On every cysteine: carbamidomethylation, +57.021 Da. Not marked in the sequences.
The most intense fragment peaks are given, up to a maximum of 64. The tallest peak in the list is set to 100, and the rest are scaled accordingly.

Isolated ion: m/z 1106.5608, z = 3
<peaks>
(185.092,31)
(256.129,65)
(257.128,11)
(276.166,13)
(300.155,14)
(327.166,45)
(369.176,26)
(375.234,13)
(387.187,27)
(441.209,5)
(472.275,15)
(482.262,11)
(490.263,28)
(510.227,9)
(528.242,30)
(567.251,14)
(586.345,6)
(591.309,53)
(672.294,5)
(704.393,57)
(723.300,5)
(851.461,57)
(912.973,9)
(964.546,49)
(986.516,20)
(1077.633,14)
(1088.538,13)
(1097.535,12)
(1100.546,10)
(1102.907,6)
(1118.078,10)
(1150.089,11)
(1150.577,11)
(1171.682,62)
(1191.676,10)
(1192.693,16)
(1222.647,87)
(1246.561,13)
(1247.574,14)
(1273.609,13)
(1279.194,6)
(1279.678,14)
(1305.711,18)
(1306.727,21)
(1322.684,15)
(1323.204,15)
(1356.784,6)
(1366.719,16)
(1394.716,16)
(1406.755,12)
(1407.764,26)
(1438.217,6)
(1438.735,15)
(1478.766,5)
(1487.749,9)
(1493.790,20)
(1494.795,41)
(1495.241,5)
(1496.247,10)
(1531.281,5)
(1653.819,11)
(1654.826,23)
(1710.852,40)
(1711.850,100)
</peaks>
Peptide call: KVESESYRKIADSIGCSTNNILFLTDVTR selected as M+1
P(correct): 80%
Measured neutral mass: 3316.661 Da (M+1 peak)
Fragment annotation: 276.166 [y2] | 300.155 [IAD internal] | 375.234 [y3] | 387.187 [IADS internal] | 490.263 [y4] | 591.309 [y5] | 704.393 [y6] | 851.461 [y7] | 964.546 [y8] | 1077.633 [y9] | 1100.546 [prec-NH3+++] | 1191.676 [y10] | 1305.711 [y11] | 1493.790 [y13] | 1494.795 [y13 M+1] | 1653.819 [y14] | 1654.826 [y14 M+1] | 1710.852 [y15] | 1711.850 [y15 M+1]

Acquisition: The sample originates from Homo sapiens. Acquired with HCD fragmentation.